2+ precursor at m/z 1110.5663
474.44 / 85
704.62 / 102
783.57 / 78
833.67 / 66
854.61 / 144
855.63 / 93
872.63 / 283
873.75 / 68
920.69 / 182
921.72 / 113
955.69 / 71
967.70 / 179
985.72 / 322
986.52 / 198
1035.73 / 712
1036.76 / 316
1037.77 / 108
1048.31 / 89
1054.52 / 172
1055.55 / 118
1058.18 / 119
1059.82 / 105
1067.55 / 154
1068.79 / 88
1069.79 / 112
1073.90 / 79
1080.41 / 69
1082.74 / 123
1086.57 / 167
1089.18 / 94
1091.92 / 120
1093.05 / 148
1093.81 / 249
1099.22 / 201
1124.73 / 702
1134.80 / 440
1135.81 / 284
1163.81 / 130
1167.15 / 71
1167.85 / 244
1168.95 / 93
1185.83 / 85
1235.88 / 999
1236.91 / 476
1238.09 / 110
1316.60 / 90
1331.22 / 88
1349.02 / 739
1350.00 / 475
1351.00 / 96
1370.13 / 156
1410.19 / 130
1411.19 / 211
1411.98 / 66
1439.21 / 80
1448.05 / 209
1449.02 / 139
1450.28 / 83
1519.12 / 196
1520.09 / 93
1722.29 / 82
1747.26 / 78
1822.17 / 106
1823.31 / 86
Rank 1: N[+0.9840]GLLTSDAVLTVDSETESIVR, 0.80; another sequence or form, 0.20
Measured neutral mass: 2219.118 Da
Peak labels: 474.44 (y4+); 704.62 (y6+); 833.67 (y7+); 920.69 (y8+); 1035.73 (y9+); 1134.80 (y10+); 1235.88 (y11+); 1349.02 (y12+); 1448.05 (y13+); 1519.12 (y14+); 1822.17 (y17+); 872.63 (b9+); 985.72 (b10+); 1185.83 (b12+); 854.61 (b9-H2O+); 967.70 (b10-H2O+); 1069.79 (b11-NH3+); 1167.85 (b12-H2O+); 873.75 (b9+ isotope); 921.72 (y8+ isotope); 1036.76 (y9+ isotope); 1135.81 (y10+ isotope); 1168.95 (b12-H2O+ isotope); 1236.91 (y11+ isotope); 1350.00 (y12+ isotope); 1449.02 (y13+ isotope); 1520.09 (y14+ isotope); 1823.31 (y17+ isotope)

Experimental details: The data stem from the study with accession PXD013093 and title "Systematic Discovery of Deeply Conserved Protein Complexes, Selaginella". The biological material was derived from Selaginella moellendorffii. Sample conditions: run type: fraction series; material: green tissue; extract: native protein extract, size exclusion chromatography; fraction: SEC fraction 33. The peptides result from digestion with trypsin. MS/MS acquired on Orbitrap Fusion Lumos. Fragment tolerance: 0.5 m/z.